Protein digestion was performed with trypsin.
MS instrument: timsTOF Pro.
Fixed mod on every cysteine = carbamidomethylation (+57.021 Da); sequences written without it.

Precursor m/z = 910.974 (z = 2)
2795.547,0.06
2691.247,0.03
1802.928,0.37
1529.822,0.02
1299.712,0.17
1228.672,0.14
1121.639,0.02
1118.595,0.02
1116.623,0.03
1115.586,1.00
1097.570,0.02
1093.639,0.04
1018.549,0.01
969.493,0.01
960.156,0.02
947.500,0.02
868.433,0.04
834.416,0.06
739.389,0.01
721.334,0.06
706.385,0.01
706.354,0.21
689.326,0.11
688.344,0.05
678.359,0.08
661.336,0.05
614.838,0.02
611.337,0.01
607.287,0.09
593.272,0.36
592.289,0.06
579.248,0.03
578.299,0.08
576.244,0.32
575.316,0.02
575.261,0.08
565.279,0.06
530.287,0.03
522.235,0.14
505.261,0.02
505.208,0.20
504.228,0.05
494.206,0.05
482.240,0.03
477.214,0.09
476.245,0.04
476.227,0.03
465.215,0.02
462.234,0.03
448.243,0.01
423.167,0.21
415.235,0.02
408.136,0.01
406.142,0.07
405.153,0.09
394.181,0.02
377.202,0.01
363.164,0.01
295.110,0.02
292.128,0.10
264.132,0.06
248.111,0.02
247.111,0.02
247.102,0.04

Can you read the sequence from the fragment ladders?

Charge 2+ and m/z 910.974 put the neutral mass of the precursor at 1819.933 Da.

y ladder (C-terminus first), start = water + proton (19.018):
y? 377.202: +358.184 = residues left unassigned
y? 448.243: +71.041 = A
y? 505.261: +57.018 = G
y? 592.289: +87.028 = S
y? 721.334: +129.045 = E
y? 834.416: +113.082 = L/I
y? 947.500: +113.084 = L/I
y? 1018.549: +71.049 = A
y? 1115.586: +97.037 = P
y? 1228.672: +113.086 = L/I
y? 1299.712: +71.040 = A
y? 1529.822: +230.110 = a gap (could be E + T, or M + V, in either order)
What remains between the final y ion and the whole peptide (MH+)? 291.12 = a gap (could be Q + Y, in either order)

b series, reading in from the N-terminus, initial value a proton (1.007):
b2 292.128: +291.121 = a gap (could be Q + Y, in either order)
b3 423.167: +131.039 = M
b4 522.235: +99.068 = V
b5 593.272: +71.037 = A
b6 706.354: +113.082 = L/I

Reading, N- to C-terminus: [291.121]MVALPALLESGA[358.184] (unresolved stretches are given as masses). I and L are not distinguished.

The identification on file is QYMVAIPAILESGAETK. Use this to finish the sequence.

291.121: QY, 291.122 by calculation
358.184: ETK, 358.185 by calculation
The whole peptide comes to 1819.939 Da, against 1819.933 measured.

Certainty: confident, 99%
Labelled peaks:
m/z 377.202: y3
m/z 448.243: y4
m/z 505.261: y5
m/z 592.289: y6
m/z 721.334: y7
m/z 834.416: y8
m/z 947.500: y9
m/z 1018.549: y10
m/z 1115.586: y11
m/z 1228.672: y12
m/z 614.838: y12^2
m/z 1299.712: y13
m/z 1529.822: y15
m/z 292.128: b2
m/z 423.167: b3
m/z 522.235: b4
m/z 593.272: b5
m/z 706.354: b6
m/z 1097.570: y11-H2O
m/z 405.153: b3-H2O
m/z 406.142: b3-NH3
m/z 504.228: b4-H2O
m/z 505.208: b4-NH3
m/z 575.261: b5-H2O
m/z 576.244: b5-NH3
m/z 688.344: b6-H2O
m/z 689.326: b6-NH3
m/z 264.132: a2
m/z 565.279: a5
m/z 678.359: a6
m/z 295.110: YM internal
m/z 415.235: MVAI internal
m/z 465.215: YMVA internal
m/z 611.337: PAILES internal